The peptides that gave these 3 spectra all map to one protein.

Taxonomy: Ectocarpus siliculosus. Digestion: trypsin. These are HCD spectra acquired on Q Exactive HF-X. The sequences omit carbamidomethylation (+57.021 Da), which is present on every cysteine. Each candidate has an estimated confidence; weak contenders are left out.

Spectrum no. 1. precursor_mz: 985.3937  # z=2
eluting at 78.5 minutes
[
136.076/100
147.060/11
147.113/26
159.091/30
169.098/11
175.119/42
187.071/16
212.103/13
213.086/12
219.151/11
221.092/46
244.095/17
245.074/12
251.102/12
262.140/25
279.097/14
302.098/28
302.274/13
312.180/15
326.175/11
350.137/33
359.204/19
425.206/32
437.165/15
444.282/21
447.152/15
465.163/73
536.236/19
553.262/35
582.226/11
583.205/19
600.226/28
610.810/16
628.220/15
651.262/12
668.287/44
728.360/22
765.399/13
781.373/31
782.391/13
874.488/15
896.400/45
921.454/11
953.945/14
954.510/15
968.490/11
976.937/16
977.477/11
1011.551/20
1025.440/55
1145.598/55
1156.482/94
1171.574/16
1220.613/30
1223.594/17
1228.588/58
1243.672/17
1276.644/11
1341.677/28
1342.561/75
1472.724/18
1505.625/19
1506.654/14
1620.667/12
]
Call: YGEDYWMEDIDQYDK
Probability correct: 0.99
Next best: none found
Assigned peaks: 136.076 = Imm-Y; 147.113 = y_1; 159.091 = Imm-W; 187.071 = GE internal; 221.092 = b_2; 244.095 = DQ internal; 251.102 = DY-CO internal; 262.140 = y_2; 279.097 = DY internal; 302.098 = GED internal; 350.137 = b_3; 425.206 = y_3; 437.165 = a_4; 447.152 = b_4-H2O; 465.163 = b_4; 536.236 = y_4-NH3; 553.262 = y_4; 600.226 = a_5; 628.220 = b_5; 651.262 = y_5-NH3; 668.287 = y_5; 781.373 = y_6; 896.400 = y_7; 1025.440 = y_8; 1156.482 = y_9; 1342.561 = y_10; 1505.625 = y_11

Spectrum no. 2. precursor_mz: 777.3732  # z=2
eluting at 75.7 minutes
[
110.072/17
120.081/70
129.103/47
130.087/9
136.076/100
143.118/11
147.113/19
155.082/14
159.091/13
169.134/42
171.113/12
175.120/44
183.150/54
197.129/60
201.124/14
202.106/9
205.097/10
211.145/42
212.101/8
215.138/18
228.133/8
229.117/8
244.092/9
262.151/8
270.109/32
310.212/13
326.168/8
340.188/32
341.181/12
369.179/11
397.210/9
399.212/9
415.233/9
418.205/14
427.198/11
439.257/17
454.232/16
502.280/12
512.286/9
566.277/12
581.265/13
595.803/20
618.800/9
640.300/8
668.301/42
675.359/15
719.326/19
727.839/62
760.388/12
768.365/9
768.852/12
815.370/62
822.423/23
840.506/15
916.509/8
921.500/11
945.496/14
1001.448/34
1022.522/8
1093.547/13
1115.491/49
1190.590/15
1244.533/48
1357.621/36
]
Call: VPLENWFSYGGER
Probability correct: 0.99
Next best: none found
Assigned peaks: 120.081 = Imm-F; 136.076 = Imm-Y; 159.091 = Imm-W; 169.134 = a_2; 175.120 = y_1; 183.150 = PL-CO internal; 197.129 = b_2; 211.145 = PL internal; 244.092 = EN internal; 310.212 = b_3; 340.188 = PLE internal; 418.205 = y_4; 439.257 = b_4; 454.232 = PLEN internal; 581.265 = y_5; 668.301 = y_6; 719.326 = y_12-NH3^2; 727.839 = y_12^2; 768.365 = p-H2O^2; 815.370 = y_7; 1001.448 = y_8; 1115.491 = y_9; 1244.533 = y_10; 1357.621 = y_11

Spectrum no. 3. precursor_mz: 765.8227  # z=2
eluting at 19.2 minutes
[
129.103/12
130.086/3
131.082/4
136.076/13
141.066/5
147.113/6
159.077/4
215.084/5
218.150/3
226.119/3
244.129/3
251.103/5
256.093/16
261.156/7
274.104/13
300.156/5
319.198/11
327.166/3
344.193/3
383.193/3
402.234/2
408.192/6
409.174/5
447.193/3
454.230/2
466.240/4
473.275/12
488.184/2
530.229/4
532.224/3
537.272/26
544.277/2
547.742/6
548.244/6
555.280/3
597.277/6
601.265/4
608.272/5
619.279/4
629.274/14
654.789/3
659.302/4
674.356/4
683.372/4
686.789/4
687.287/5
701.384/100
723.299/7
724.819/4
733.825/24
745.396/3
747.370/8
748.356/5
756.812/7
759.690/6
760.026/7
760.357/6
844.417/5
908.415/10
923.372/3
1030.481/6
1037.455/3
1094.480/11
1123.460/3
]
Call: GTDYGEGKDAEM[Oxidation]NK
Probability correct: 0.99
Next best: none found
Assigned peaks: 129.103 = y_1-H2O; 130.086 = y_1-NH3; 131.082 = a_2; 136.076 = Imm-Y; 141.066 = b_2-H2O; 147.113 = y_1; 159.077 = b_2; 244.129 = y_2-NH3; 256.093 = b_3-H2O; 261.156 = y_2; 274.104 = b_3; 344.193 = y_3-CH4SO; 408.192 = y_3; 544.277 = y_5-CH4SO; 547.742 = y_10^2; 548.244 = y_10^2 iso1; 597.277 = y_11-CH4SO^2; 608.272 = y_5; 629.274 = y_11^2; 654.789 = y_12-CH4SO^2; 659.302 = y_6-CH4SO; 686.789 = y_12^2; 687.287 = y_12^2 iso1; 723.299 = y_6; 733.825 = p-CH4SO^2; 756.812 = p-H2O^2; 844.417 = y_8-CH4SO; 908.415 = y_8; 923.372 = b_9; 1030.481 = y_10-CH4SO; 1037.455 = y_9; 1094.480 = y_10; 1123.460 = b_11

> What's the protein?
Phosphoadenylyl-sulfate reductase (Thioredoxin) (Esi_0274_0029, D7FUM6).

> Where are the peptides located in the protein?
GTDYGEGKDAEMNK (66-79), YGEDYWMEDIDQYDK (180-194), VPLENWFSYGGER (278-290).

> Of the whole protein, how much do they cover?
42 of the 313 residues, or 13%.